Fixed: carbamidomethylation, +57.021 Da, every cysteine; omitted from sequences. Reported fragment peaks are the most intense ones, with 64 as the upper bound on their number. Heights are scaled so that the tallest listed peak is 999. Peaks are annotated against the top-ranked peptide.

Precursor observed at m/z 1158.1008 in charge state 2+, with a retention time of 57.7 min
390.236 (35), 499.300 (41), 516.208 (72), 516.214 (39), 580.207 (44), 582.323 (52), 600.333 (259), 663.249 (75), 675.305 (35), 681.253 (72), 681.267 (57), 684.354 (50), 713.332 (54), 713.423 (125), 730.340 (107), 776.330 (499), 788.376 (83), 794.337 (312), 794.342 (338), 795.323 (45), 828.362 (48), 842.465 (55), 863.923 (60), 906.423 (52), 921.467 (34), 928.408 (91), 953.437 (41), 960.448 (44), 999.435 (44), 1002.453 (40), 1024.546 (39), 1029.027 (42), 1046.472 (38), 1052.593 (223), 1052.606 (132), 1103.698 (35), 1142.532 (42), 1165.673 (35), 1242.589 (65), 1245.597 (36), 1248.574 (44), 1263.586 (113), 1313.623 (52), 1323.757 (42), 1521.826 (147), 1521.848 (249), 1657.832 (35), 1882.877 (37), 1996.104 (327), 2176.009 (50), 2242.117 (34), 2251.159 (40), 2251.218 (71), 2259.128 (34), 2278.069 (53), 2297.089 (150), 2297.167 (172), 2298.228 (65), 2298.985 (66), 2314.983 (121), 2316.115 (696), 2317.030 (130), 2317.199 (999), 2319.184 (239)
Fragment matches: 516.21 is b5-CH4SO | 580.21 is b5 | 582.32 is y5-H2O | 600.33 is y5 | 663.25 is b6-H2O | 681.25 is b6 | 713.42 is y6 | 730.34 is b7-CH4SO | 776.33 is b7-H2O | 794.34 is b7 | 842.47 is y7 | 1052.59 is y9 | 1165.67 is y10 | 1245.60 is b12-H2O | 1263.59 is b12 | 1323.76 is y12 | 1521.85 is y14 | 1996.10 is y18
Peptide matches:
  DGM(+15.99)PYTLPTSALPLELPQVEK, probability 99%
Modified residues: oxidation on M3 | Chemical formula: C104H167N23O34S | Precursor error: +4.5 ppm | Bonds covered: 10 of 20 | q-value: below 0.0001 | Order not shown by the fragments: D1-M3, P4-Y5, P8-T9, S10-A11, P13-L14, P17-K21

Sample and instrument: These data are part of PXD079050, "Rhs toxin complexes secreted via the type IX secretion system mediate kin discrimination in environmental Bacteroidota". Origin (species): Chryseobacterium nematophagum. Recorded for this sample: material: culture supernatant (secreted proteins); time: overnight culture; extract: TCA precipitation. The digesting enzyme was trypsin. The experiment used timsTOF HT as its mass spectrometer.